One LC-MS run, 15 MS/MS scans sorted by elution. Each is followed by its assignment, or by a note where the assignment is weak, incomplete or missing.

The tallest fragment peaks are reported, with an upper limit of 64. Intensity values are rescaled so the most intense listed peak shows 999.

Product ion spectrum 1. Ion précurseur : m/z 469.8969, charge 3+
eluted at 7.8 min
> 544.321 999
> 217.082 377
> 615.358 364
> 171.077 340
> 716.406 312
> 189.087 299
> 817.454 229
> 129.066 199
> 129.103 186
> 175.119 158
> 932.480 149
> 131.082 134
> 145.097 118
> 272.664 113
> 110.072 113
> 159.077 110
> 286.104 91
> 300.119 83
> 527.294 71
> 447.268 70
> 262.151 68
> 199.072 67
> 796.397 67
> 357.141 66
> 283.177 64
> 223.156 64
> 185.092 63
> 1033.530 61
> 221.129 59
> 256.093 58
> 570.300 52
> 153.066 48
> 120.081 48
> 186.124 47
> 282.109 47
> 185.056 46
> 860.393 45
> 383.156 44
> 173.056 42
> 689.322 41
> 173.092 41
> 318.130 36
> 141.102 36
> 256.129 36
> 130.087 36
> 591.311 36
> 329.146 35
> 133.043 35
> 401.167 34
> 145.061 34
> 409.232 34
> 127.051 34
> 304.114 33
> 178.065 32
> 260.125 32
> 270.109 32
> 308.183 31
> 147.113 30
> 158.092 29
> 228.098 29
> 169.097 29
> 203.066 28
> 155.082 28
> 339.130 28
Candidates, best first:
  TDSATDTTAPK[Carbamidomethyl]SR - 90%
Matched peaks: 544.321 y4, 217.082 b2, 615.358 y5, 716.406 y6, 189.087 a2, 817.454 y7, 175.119 y1, 932.480 y8, 131.082 SA-CO internal, 145.097 AT-CO internal, 272.664 y4^2, 159.077 SA internal, 286.104 b3-H2O, 300.119 TDT-H2O internal, 527.294 y4-NH3, 447.268 y3, 262.151 y2, 199.072 b2-H2O, 357.141 b4-H2O, 283.177 PK[Carbamidomethyl] internal, 1033.530 y9, 185.056 DS-H2O internal, 173.092 AT internal, 318.130 TDT internal, 141.102 AP-CO internal, 409.232 y7^2, 304.114 b3, 260.125 SAT internal, 308.183 y5^2, 158.092 y1-NH3, 169.097 AP internal, 203.066 DS internal, 155.082 AT-H2O internal

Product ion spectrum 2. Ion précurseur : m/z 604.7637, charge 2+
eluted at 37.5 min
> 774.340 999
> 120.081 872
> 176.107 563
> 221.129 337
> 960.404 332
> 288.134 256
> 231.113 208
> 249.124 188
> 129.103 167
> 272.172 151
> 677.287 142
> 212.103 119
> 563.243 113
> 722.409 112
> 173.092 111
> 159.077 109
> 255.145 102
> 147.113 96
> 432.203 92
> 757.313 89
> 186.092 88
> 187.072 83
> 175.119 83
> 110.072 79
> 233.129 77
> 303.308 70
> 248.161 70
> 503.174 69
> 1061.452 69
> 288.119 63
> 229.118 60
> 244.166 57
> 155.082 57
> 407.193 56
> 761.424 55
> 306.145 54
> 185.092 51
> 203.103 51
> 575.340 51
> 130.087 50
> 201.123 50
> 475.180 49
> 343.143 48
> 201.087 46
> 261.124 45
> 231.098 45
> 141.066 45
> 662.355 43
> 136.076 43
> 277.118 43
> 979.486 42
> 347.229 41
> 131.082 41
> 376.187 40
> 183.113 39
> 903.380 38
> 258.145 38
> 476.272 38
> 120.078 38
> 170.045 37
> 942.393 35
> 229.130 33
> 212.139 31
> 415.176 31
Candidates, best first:
  FTGEPNMC[Carbamidomethyl]PR - 99%
Matched peaks: 774.340 y6, 120.081 imm. F, 221.129 a2, 960.404 y8, 288.134 b3-H2O, 231.113 b2-H2O, 249.124 b2, 272.172 y2, 677.287 y5, 212.103 PN internal, 563.243 y4, 159.077 TG internal, 255.145 y2-NH3, 432.203 y3, 757.313 y6-NH3, 187.072 GE internal, 175.119 y1, 503.174 PNMC[Carbamidomethyl] internal, 1061.452 y9, 288.119 TGE internal, 306.145 b3, 343.143 PNM internal, 141.066 TG-H2O internal, 131.082 TG-CO internal, 903.380 y7, 942.393 y8-H2O, 415.176 y3-NH3

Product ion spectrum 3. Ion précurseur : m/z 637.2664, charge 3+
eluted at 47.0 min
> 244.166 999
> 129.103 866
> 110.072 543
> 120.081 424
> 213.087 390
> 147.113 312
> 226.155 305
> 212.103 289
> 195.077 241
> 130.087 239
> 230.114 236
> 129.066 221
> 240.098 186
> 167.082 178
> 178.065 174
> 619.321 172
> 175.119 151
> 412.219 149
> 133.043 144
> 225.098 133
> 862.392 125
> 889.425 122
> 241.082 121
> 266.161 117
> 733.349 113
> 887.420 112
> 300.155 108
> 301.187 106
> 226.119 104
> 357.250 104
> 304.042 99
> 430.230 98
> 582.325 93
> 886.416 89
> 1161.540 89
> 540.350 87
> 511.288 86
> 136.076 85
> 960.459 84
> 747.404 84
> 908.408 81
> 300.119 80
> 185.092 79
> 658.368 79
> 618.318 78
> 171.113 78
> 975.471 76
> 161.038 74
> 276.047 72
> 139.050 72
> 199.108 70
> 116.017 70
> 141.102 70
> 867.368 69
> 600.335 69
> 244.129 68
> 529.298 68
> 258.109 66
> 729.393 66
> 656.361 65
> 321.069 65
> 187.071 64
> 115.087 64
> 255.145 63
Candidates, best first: no peptide assigned

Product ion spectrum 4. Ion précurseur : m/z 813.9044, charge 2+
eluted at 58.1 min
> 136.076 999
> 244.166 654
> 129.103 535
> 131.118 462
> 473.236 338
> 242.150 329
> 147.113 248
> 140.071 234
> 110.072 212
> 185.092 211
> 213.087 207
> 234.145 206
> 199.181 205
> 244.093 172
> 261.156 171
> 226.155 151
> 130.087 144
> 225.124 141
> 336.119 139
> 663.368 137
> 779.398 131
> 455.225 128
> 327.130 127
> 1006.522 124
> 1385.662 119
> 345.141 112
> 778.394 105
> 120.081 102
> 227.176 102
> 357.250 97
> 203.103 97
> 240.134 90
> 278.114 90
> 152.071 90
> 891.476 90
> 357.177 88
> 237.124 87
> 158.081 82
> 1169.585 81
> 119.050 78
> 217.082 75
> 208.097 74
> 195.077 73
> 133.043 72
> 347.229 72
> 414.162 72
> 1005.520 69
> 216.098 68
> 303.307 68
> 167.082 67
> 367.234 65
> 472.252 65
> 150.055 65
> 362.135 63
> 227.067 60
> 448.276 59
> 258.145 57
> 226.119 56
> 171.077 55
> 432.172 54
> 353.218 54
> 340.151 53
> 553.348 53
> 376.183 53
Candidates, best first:
  LQDTYN[Deamidated]LDTNTISK - 80%
  LQDTYNLDTNTISK picked at isotope +1 - 5%
Either deamidation, or the instrument picked a heavier isotope.
Matched peaks under the best match: 136.076 imm. Y, 129.103 y1-H2O, 242.150 b2, 147.113 y1, 234.145 y2, 130.087 y1-NH3, 225.124 b2-NH3, 663.368 y6, 327.130 QDT-H2O internal, 345.141 QDT internal, 778.394 y7, 891.476 y8, 357.177 b3, 347.229 y3, 448.276 y4, 432.172 DTNT internal, 340.151 b3-NH3

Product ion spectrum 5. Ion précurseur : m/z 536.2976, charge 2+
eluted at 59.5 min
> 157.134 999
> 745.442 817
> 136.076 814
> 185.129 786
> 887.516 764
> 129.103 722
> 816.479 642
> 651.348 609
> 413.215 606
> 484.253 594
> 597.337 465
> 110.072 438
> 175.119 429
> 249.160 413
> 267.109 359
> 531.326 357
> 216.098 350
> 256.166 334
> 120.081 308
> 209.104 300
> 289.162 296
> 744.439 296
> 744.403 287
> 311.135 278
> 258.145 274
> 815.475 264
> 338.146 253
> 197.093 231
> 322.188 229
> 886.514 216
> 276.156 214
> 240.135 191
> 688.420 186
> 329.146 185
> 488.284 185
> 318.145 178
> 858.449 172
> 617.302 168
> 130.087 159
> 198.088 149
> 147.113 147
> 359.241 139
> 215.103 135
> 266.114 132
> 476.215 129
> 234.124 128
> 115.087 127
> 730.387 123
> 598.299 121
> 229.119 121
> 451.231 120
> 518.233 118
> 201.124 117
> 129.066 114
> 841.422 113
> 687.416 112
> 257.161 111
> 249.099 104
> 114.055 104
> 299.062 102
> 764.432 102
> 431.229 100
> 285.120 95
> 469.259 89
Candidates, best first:
  IDILVNN[Deamidated]GGR - 75%
Matched peaks: 175.119 y1, 289.162 y3, 617.302 y6, 730.387 y7, 229.119 b2, 518.233 y5, 201.124 a2

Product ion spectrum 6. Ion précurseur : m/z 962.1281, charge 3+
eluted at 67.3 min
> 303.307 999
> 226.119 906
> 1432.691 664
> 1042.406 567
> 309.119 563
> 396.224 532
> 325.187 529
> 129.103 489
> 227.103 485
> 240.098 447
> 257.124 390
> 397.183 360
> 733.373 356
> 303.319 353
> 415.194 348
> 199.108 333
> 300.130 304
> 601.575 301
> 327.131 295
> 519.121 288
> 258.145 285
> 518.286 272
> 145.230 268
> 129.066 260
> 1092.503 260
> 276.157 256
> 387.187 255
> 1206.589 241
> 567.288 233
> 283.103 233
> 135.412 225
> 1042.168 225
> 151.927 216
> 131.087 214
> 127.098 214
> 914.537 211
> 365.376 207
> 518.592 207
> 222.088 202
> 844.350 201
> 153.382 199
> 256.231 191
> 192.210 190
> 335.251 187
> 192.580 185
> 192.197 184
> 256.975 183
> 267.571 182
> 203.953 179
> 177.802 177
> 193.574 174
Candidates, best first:
  QQSAPQVAVN[Deamidated]GQQDPELETESQLEEK picked at isotope +1 - 45%
  QQSAPQVAVNGQQDPELETESQLEEK picked at isotope +2 - 10%
Either deamidation, or the instrument picked a heavier isotope.
Matched peaks under the best match: 396.224 APQV internal, 325.187 PQV internal, 129.103 y1-H2O, 240.098 b2-NH3, 257.124 b2, 397.183 b4-H2O, 733.373 y6, 415.194 b4, 327.131 b3-NH3, 258.145 y2-H2O, 518.286 y4, 1092.503 y9, 276.157 y2, 387.187 y3-H2O

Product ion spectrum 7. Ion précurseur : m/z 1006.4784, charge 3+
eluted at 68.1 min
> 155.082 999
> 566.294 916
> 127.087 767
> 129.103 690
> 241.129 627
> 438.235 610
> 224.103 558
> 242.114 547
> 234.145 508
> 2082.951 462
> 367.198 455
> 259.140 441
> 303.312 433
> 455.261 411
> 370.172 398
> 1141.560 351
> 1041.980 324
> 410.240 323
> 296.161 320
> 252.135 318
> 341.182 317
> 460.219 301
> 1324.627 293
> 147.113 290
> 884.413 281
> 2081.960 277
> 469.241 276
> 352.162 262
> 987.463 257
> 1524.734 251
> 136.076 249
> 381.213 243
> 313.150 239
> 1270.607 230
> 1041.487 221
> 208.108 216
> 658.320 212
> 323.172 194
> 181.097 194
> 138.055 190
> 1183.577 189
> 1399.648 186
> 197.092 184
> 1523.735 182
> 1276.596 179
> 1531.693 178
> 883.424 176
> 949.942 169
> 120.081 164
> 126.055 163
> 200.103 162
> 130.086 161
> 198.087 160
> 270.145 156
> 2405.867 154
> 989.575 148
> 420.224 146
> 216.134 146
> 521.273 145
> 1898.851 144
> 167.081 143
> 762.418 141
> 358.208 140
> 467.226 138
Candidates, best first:
  GPSQPPTAAQPSGPVN[Deamidated]MEETRPEGGYFSK - 70%
  GPSQPPTAAQPSGPVNMEETRPEGGYFSK picked at isotope +1 - 15%
Either deamidation, or the instrument picked a heavier isotope.
Matched peaks under the best match: 155.082 b2, 566.294 PPTAAQ internal, 127.087 a2, 129.103 y1-H2O, 438.235 PPTAA internal, 224.103 b3-H2O, 242.114 b3, 234.145 y2, 2082.951 y19, 367.198 PPTA internal, 370.172 b4, 1141.560 y10, 1041.980 y19^2, 296.161 PPT internal, 252.135 PTA-H2O internal, 341.182 PTAA internal, 1324.627 y25^2, 147.113 y1, 884.413 y8, 469.241 PTAAQ internal, 352.162 b4-H2O, 987.463 y28^3, 136.076 imm. Y, 381.213 y3, 313.150 PSQ internal, 1270.607 y11, 658.320 y6, 323.172 QPP internal, 1399.648 y12, 949.942 y17^2, 120.081 imm. F, 200.103 AQ internal, 130.086 y1-NH3, 270.145 PTA internal, 216.134 y2-H2O, 1898.851 y17, 467.226 b5

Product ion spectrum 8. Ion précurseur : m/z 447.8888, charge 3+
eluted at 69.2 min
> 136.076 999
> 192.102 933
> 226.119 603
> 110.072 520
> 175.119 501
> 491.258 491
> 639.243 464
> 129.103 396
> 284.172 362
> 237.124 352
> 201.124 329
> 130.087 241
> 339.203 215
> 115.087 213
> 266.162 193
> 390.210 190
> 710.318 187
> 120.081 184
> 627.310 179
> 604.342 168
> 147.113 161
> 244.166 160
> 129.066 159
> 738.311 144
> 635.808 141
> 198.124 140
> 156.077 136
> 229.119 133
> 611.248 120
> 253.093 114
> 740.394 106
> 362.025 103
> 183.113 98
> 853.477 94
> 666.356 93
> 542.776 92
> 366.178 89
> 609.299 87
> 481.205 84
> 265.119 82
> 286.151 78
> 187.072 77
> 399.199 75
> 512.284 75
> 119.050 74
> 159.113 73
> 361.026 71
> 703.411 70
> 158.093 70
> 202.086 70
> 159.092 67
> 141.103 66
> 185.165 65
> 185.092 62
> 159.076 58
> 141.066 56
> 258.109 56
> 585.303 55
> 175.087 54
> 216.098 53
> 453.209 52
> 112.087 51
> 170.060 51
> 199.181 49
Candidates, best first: unidentified

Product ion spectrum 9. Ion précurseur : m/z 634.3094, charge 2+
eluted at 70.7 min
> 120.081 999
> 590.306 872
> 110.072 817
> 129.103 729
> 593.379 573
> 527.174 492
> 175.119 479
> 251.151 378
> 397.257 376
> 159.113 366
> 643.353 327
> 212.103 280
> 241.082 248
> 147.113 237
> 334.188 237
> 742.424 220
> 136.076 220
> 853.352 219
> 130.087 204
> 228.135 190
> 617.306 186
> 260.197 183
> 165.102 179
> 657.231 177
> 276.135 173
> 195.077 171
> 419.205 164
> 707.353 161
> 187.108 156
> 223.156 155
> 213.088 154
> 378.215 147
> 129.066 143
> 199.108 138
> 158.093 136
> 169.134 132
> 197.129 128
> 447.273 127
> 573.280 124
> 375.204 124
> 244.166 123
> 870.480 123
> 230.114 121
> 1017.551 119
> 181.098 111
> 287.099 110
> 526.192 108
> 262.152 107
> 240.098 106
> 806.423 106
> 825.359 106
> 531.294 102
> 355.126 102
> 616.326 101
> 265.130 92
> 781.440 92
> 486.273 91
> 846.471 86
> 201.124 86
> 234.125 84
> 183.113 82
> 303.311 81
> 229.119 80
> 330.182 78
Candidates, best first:
  QEDNGMPVHLK - 99%
Matched peaks: 110.072 imm. H, 129.103 y1-H2O, 593.379 y5, 527.174 b5-NH3, 397.257 y3, 241.082 b2-NH3, 147.113 y1, 334.188 PVH internal, 853.352 b8-H2O, 130.087 y1-NH3, 260.197 y2, 657.231 b6-H2O, 447.273 PVHL internal, 230.114 a2, 287.099 DNG internal, 526.192 b5-H2O, 240.098 b2-H2O, 355.126 b3-H2O, 781.440 y7

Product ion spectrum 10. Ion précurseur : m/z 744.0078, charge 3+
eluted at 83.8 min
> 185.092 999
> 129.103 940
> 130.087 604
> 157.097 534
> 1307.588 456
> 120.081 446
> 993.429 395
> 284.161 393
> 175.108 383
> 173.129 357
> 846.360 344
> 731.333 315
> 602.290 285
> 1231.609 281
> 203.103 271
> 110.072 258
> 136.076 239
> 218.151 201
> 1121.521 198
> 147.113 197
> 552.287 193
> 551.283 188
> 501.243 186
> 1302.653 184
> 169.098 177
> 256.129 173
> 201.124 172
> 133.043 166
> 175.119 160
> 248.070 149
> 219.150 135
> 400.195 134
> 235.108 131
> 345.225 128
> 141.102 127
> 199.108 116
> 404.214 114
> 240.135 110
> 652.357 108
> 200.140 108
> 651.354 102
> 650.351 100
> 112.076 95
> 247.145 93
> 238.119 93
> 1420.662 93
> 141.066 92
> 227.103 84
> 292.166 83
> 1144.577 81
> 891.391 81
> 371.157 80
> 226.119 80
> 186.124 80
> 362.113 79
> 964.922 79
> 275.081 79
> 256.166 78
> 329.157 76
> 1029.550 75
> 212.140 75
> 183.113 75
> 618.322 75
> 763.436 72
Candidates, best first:
  TTVFSC[Carbamidomethyl]NLGEKFDETTAD[Dehydrated]GR - 85%
Matched peaks: 185.092 b2-H2O, 1307.588 y12, 120.081 imm. F, 993.429 y9, 284.161 b3-H2O, 175.108 a2, 173.129 TV-CO internal, 846.360 y8, 731.333 y7, 602.290 y6, 203.103 b2, 1121.521 y10, 501.243 y5, 201.124 TV internal, 133.043 imm. C(cam), 175.119 y1, 248.070 SC[Carbamidomethyl] internal, 219.150 VF-CO internal, 400.195 y4, 235.108 FS internal, 247.145 VF internal, 1420.662 y13, 891.391 y16^2, 371.157 TTAD[Dehydrated] internal, 362.113 SC[Carbamidomethyl]N internal, 964.922 y17^2, 275.081 C[Carbamidomethyl]N internal, 329.157 y3, 183.113 TV-H2O internal

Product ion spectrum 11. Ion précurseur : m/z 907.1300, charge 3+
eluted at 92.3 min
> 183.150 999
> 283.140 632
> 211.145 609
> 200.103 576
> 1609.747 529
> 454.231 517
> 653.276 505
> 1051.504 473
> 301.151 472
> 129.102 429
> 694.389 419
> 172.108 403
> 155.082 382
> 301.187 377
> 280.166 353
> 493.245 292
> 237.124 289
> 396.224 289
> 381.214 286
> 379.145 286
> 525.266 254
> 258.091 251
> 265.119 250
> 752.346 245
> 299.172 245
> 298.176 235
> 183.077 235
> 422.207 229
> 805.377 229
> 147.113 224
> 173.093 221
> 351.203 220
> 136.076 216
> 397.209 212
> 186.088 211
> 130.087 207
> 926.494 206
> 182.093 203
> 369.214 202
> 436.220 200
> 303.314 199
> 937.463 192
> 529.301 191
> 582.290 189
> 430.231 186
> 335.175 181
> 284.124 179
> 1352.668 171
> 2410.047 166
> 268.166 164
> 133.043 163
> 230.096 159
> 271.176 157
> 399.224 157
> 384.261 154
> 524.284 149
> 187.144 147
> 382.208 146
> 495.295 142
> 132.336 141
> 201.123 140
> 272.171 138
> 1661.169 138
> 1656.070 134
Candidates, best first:
  QATLGAGLPISTPC[Carbamidomethyl]TTVNK[Carbamidomethyl]VC[Carbamidomethyl]ASGMK - 40%
Matched peaks: 183.150 LP-CO internal, 283.140 b3-H2O, 211.145 LP internal, 200.103 b2, 1609.747 y14, 454.231 b5-NH3, 653.276 y6, 1051.504 y9, 301.151 b3, 129.102 y1-H2O, 694.389 b8-H2O, 172.108 a2, 155.082 AT-H2O internal, 280.166 PIS-H2O internal, 493.245 y5, 396.224 b4-H2O, 525.266 b6-NH3, 258.091 PC[Carbamidomethyl] internal, 752.346 y7, 299.172 LGAG internal, 298.176 PIS internal, 183.077 b2-NH3, 422.207 y4, 805.377 y14^2, 147.113 y1, 173.093 AT internal, 397.209 b4-NH3, 186.088 GAG internal, 130.087 y1-NH3, 182.093 b2-H2O, 937.463 y8, 582.290 b7-NH3, 335.175 y3, 284.124 b3-NH3, 1352.668 y12, 268.166 GLP internal, 133.043 imm. C(cam), 230.096 PC[Carbamidomethyl]-CO internal, 399.224 PIST internal, 524.284 b6-H2O, 201.123 IS internal

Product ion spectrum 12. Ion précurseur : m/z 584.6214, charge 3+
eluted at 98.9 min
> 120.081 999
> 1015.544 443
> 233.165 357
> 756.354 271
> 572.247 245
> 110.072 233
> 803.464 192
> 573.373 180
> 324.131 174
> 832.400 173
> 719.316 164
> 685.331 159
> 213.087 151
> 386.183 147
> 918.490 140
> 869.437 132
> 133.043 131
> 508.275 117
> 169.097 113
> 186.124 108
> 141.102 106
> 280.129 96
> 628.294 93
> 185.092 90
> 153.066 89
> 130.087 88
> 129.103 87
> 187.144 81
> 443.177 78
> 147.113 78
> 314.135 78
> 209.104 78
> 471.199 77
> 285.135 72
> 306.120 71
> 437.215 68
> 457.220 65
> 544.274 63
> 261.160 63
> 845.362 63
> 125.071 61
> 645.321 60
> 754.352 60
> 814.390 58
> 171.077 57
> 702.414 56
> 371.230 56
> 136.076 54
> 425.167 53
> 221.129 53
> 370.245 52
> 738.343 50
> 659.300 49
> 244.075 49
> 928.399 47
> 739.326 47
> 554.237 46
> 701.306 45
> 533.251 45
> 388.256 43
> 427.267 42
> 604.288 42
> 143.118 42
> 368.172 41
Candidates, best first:
  GIGPSSTDVSEMGTRQK picked at isotope +2 - 45%
Matched peaks: 832.400 y7-NH3, 130.087 y1-NH3, 129.103 y1-H2O, 147.113 y1, 814.390 b9, 738.343 b15^2, 143.118 a2

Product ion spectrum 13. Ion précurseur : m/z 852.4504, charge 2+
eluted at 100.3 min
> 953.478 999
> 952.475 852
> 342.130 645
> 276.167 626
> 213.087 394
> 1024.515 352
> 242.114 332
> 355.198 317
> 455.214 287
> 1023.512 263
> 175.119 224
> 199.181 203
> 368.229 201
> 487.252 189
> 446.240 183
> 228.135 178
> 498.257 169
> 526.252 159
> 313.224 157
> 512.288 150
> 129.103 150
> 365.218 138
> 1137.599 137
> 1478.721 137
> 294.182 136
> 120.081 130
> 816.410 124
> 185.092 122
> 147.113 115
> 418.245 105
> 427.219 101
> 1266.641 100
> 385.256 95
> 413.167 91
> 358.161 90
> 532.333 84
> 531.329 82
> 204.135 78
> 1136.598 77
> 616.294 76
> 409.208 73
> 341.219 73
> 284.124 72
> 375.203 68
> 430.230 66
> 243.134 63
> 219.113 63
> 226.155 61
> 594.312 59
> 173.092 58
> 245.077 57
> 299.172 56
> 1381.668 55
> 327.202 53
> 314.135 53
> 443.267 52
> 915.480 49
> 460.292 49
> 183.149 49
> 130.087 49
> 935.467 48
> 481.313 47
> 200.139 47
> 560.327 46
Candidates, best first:
  LIPDELAPTYSLDTR - 80%
Matched peaks: 953.478 y8 isotope, 952.475 y8, 342.130 PDE internal, 276.167 y2, 455.214 IPDE internal, 1023.512 y9, 175.119 y1, 199.181 a2, 487.252 y4-NH3, 526.252 PDELA internal, 358.161 DEL internal, 1136.598 y10

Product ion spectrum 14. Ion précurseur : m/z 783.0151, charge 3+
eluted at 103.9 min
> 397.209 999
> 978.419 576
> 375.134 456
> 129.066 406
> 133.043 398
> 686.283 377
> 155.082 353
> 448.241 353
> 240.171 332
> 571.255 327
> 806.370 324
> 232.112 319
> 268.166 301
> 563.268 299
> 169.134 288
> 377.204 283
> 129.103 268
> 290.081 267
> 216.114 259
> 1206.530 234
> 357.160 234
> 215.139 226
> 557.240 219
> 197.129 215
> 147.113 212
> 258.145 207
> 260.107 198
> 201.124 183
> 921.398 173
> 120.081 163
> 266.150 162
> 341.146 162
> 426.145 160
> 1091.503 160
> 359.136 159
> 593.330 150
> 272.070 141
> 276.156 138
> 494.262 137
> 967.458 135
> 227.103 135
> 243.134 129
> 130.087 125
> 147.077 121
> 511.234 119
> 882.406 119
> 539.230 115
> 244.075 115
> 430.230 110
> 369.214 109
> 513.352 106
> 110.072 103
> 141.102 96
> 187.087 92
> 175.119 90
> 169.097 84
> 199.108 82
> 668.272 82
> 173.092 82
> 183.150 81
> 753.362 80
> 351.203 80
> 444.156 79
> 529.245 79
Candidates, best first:
  EC[Carbamidomethyl]PGIEPVC[Carbamidomethyl]VDLGD[Carbamidomethyl]WDATEK - 30%
  EC[Carbamidomethyl]PGIEPVC[Carbamidomethyl]VDLGDWD[Carbamidomethyl]ATEK - 20%
The doubt is over which residue is modified.
Matched peaks under the best match: 397.209 PGIE internal, 978.419 y8, 375.134 C[Carbamidomethyl]VD internal, 133.043 imm. C(cam), 686.283 b6, 448.241 y4, 571.255 PVC[Carbamidomethyl]VD internal, 268.166 PGI internal, 563.268 y5, 377.204 y3, 129.103 y1-H2O, 290.081 b2, 216.114 y4-NH3^2, 1206.530 y10, 357.160 PVC[Carbamidomethyl] internal, 557.240 b5, 147.113 y1, 258.145 y2-H2O, 921.398 y7, 426.145 b4-H2O, 1091.503 y9, 359.136 a3, 593.330 PGIEPV internal, 272.070 b2-H2O, 276.156 y2, 494.262 PGIEP internal, 130.087 y1-NH3, 882.406 b8, 539.230 b5-H2O, 430.230 y4-H2O, 668.272 b6-H2O, 444.156 b4, 529.245 a5

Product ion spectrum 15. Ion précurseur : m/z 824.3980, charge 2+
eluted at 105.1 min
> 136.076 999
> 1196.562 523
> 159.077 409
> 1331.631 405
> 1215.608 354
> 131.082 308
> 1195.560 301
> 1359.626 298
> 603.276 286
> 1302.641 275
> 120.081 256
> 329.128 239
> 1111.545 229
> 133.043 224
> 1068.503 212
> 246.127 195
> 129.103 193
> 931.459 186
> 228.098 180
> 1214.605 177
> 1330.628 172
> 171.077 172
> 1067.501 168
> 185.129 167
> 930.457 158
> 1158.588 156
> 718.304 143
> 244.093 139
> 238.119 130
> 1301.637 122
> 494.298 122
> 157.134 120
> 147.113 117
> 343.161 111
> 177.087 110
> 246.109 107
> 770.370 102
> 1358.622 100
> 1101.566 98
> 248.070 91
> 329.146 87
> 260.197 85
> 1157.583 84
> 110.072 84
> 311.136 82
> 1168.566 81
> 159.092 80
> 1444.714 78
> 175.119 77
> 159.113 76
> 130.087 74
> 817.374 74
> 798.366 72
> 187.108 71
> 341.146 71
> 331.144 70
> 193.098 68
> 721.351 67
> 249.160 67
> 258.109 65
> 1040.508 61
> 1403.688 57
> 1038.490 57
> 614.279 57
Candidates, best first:
  SASTSGGGILVDAGYLAS plus a sodium ion in place of a proton (+21.982 Da), site not determined - 90%
Matched peaks: 136.076 imm. Y, 159.077 b2, 131.082 a2, 1195.560 b14, 1068.503 b12 isotope, 931.459 y9 isotope, 228.098 b3-H2O, 1214.605 y13, 1330.628 a15, 1067.501 b12, 930.457 y9, 718.304 y7, 1301.637 y14, 177.087 y2, 246.109 b3, 1358.622 b15, 329.146 b4-H2O, 1157.583 y12, 817.374 y8

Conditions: Organism of origin: Mus musculus. Proteomic comparison of isolated lung alveolar type 2 cells from postnatal day 21 mice. Mice carry the surfactant protein C I73T knock-in mutation, with or without AT2-specific Emc3 deletion, and are compared with controls. The aim is to see how Emc3 loss changes the proteome altered by the mutation. The sample: strain: C57BL/6J; material: isolated lung alveolar type 2 cells; genotype: Sftpc I73T knock-in with Emc3 deletion in AT2 cells (I73T/CreERT;Emc3 flox/flox). Proteins were subjected to digestion with trypsin. Fragmentation by HCD; spectra measured on Q Exactive HF.